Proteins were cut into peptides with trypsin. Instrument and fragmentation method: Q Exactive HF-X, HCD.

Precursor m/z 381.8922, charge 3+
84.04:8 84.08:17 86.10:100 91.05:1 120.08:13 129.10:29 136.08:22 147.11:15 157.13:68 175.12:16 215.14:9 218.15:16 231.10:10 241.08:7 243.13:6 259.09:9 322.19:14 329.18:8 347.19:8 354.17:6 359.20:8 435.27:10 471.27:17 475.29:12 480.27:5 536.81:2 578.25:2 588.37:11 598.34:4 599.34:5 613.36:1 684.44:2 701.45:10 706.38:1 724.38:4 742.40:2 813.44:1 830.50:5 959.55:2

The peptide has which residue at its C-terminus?
Lysine, i.e. K.

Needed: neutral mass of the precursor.
1142.655 Da, where the mass equals 3 times (m/z − 1.00728).

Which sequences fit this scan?
AIEELLKEAK (99%)

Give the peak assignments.
imm E-H2O at 84.04 | imm K-NH3 at 84.08 | imm L/I at 86.10 | y1-H2O at 129.10 | y1 at 147.11 | a2 at 157.13 | internal IE-CO at 215.14 | y2 at 218.15 | internal EE-CO at 231.10 | internal EE-H2O at 241.08 | internal IE at 243.13 | internal EE at 259.09 | y3-H2O at 329.18 | y3 at 347.19 | y8-H2O++ at 471.27 | y4 at 475.29 | y8++ at 480.27 | y9++ at 536.81 | y5 at 588.37 | y6-NH3 at 684.44 | y6 at 701.45 | y7 at 830.50 | y8 at 959.55

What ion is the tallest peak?
The peak at m/z 86.10 belongs to imm L/I, i.e. the immonium ion of leucine or isoleucine.

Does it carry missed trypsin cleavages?
Yes, 1; the enzyme did not cut after K7.

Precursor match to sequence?
Compared with the calculated m/z (381.8922), the error amounts to +0.1 ppm.